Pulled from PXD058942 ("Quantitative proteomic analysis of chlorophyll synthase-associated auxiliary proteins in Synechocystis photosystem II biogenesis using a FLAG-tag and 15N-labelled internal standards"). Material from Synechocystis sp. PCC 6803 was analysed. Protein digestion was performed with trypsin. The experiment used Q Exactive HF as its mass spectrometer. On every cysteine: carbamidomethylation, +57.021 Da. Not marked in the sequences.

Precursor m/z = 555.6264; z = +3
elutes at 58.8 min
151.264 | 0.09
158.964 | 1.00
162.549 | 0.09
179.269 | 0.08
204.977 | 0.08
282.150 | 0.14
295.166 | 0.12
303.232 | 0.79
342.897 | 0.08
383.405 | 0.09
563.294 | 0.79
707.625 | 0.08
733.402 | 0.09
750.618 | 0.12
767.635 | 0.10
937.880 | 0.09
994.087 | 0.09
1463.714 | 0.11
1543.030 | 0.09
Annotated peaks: 282.150 y5²⁺, 563.294 y5, 733.402 y7
Putative IDs:
  LGFTGDLVEVAPGYAR [toss-up, 60%]
  none of these [toss-up, 40%]
Neutral mass: 1663.857 Da